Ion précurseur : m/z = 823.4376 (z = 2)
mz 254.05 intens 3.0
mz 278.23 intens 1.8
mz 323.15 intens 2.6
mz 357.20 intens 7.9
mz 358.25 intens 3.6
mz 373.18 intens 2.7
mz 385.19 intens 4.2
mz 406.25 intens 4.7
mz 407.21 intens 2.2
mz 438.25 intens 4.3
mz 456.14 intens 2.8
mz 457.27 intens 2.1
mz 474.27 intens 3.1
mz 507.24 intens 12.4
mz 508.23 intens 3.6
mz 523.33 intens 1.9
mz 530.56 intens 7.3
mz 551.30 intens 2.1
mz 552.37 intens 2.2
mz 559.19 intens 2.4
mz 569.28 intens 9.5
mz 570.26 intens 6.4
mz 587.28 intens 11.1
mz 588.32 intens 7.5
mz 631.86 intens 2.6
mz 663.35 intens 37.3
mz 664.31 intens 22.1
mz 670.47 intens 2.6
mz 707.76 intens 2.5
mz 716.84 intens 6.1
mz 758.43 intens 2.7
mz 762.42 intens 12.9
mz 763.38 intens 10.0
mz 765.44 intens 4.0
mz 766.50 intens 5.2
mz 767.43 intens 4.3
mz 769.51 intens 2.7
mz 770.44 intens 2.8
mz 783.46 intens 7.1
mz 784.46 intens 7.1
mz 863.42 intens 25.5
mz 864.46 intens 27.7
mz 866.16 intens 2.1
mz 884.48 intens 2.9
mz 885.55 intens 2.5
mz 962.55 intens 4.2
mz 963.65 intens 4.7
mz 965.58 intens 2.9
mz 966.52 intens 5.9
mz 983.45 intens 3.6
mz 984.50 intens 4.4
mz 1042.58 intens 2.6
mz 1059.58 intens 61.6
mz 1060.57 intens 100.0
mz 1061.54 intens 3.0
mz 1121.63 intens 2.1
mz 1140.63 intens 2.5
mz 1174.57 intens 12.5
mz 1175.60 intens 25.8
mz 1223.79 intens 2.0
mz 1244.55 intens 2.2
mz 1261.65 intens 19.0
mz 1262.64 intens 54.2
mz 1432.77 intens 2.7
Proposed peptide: LTGISDPVTVK(fo)TSGSR
ID confidence: 0.85
Elemental formula: C69H120N20O26; Calculated monoisotopic mass: 1644.8683 Da; Observed mass: 1644.861 Da; Residues the ladder does not order: L1-I4, S13-R16
Identified fragments: [(406.25, "y4"), (507.24, "y5"), (663.35, "y6"), (762.42, "y7"), (863.42, "y8"), (962.55, "y9"), (1059.58, "y10"), (1174.57, "y11"), (1261.65, "y12"), (385.19, "b4"), (587.28, "b6"), (783.46, "b8"), (884.48, "b9"), (983.45, "b10"), (1042.58, "y10-NH3"), (1244.55, "y12-NH3"), (254.05, "b3-H2O"), (569.28, "b6-H2O"), (765.44, "b8-H2O"), (965.58, "b10-H2O"), (1121.63, "b11-H2O"), (1223.79, "b12-NH3"), (357.20, "a4"), (508.23, "y5 13C")]

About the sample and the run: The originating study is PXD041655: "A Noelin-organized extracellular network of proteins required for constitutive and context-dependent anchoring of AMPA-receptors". Species in the dataset: Mus musculus and Rattus norvegicus. Experimental condition: method: Orbitrap Elite, nanoLC-MS/MS, CID top-10, positive; genotype: wild type; treatment: affinity purification with anti-His-tag antibody. Digestion protease: trypsin. The technique used to fragment the peptides was CID. Fragments were measured at unit resolution, so match them within 0.5 m/z.